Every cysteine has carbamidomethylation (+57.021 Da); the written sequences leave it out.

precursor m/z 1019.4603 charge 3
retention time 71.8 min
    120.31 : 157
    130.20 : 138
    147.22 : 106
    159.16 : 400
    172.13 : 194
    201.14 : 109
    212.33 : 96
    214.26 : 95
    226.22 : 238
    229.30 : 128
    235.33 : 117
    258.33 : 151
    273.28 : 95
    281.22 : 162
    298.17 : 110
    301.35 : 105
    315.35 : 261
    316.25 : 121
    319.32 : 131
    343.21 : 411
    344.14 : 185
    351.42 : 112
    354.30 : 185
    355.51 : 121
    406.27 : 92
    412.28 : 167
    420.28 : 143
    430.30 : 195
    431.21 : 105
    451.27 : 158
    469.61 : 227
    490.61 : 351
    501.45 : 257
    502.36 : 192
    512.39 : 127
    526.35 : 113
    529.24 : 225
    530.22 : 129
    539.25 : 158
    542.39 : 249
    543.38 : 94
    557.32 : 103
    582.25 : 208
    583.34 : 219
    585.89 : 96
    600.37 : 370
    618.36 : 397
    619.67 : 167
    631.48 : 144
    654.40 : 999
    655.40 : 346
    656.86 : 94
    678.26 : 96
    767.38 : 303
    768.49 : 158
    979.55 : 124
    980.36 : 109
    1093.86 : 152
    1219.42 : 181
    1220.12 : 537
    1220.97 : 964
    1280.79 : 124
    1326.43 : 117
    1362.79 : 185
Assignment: STSGPGMPMNWPQFEEWN(deam)PDLPHTTAK [40%]; STSGPGMPMN(deam)WPQFEEWNPDLPHTTAK [25%]; STSGPGMPMNWPQ(deam)FEEWNPDLPHTTAK [15%]
Matched peaks (best match):
ion	m/z
F immonium	120.31
y1-NH3	130.20
y1	147.22
W immonium	159.16
y2-NH3	201.14
y3	319.32
b5-H2O	412.28
y4	420.28
b5	430.30
y9^2	490.61
y5	557.32
b7-H2O	600.37
b7	618.36
y6	654.40
y6 13C	655.40
y7	767.38
y7 13C	768.49
y9	979.55
y20^2	1220.12
y11	1280.79
y23^2	1362.79

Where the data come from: The study covers Homo sapiens and Mus musculus. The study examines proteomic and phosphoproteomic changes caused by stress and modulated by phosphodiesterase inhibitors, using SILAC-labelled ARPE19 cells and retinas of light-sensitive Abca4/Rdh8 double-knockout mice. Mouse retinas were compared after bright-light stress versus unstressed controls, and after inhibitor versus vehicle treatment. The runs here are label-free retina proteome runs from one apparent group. Sample details: genotype: Abca4-/-Rdh8-/- double knockout; material: retina. Cleavage enzyme: trypsin. Instrument used: Orbitrap Fusion Lumos. Fragmentation used: HCD. The fragment scans are low resolution (about ±0.5 m/z).